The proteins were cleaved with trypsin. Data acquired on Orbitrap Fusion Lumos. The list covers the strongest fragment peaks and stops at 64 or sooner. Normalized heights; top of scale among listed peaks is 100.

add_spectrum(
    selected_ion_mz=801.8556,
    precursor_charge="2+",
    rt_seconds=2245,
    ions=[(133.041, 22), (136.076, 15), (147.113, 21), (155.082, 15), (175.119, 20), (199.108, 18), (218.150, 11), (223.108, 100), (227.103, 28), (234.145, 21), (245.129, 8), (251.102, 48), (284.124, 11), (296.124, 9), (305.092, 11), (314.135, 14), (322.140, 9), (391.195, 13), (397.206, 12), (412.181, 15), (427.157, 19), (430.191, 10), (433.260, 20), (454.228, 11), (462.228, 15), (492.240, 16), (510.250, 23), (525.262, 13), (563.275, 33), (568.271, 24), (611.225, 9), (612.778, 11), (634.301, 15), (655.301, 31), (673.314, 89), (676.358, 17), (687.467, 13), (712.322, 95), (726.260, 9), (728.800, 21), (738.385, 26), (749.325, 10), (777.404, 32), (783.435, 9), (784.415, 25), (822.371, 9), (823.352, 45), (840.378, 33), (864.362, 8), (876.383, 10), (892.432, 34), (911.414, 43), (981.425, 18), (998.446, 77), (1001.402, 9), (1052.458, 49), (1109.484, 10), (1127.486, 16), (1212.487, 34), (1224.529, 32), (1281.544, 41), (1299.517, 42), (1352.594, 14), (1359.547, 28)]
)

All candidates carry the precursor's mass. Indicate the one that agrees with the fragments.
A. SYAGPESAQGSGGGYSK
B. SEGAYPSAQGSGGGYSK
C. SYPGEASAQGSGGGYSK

SYAGPESAQGSGGGYSK, choice A.

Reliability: near certain
Identified fragments: 147.113: y1, 234.145: y2, 397.206: y3, 454.228: y4, 568.271: y6, 655.301: y7, 712.322: y8, 840.378: y9, 911.414: y10, 998.446: y11, 1127.486: y12, 1224.529: y13, 612.778: y13++, 1281.544: y14, 1352.594: y15, 251.102: b2, 322.140: b3, 822.371: y9-H2O, 823.352: y9-NH3, 412.181: y9-NH3++, 981.425: y11-NH3, 1109.484: y12-H2O, 749.325: y16-H2O++, 223.108: a2, 155.082: internal GP, 199.108: internal PE-CO, 227.103: internal PE, 284.124: internal GPE, 296.124: internal PES-H2O, 314.135: internal PES, 136.076: Imm-Y